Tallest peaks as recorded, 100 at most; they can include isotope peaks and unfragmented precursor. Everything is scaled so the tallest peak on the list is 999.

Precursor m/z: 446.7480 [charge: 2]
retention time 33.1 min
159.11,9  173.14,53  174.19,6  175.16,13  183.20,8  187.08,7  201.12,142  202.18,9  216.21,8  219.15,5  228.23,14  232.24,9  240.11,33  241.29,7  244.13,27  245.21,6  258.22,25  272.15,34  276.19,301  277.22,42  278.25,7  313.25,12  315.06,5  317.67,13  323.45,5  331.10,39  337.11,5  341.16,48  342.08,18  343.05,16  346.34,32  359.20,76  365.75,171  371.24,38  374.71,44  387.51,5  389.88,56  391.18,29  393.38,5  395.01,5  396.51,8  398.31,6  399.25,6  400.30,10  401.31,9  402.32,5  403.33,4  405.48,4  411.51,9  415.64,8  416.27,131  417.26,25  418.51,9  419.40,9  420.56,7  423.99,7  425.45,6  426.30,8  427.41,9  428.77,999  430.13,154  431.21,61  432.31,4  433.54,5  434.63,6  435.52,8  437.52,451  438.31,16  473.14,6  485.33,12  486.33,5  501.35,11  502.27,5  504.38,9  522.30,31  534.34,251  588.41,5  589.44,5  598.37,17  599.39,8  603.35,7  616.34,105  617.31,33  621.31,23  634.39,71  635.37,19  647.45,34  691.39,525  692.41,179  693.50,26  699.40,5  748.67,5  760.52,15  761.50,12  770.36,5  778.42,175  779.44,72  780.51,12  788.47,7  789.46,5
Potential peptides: {"GSTIYVPR": "firm, 99%"}
Mods: none
Calculated mass: 891.4814 Da
Precursor mass error: +0.0 ppm
Intensity explained: 24%
Protein match: Flagellar M-ring protein (fliF, A0A9P3U153)
Residues: 84-91
Protein's organism: Clostridioides difficile
Observed mass: 891.481 Da
Peak assignments:
y2: 272.15
y3: 371.24
y4: 534.34
y5: 647.45
y6^2+: 374.71
b4: 359.20
b5: 522.30
b6: 621.31
y6-H2O^2+: 365.75
b4-H2O: 341.16
prec-H2O^2+: 437.52

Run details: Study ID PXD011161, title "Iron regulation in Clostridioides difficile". The biological material was derived from Clostridioides difficile 050-P50-2011. Recorded for this sample: material: cells (cytoplasmic proteome); genotype: wild type; treatment: high iron; dose: 15 µM iron; time: exponential growth phase; medium: Clostridium difficile minimal medium (CDMM). The sample was digested using trypsin. These are CID spectra acquired on LTQ Orbitrap Elite. The fragment scans are low resolution (about ±0.5 m/z).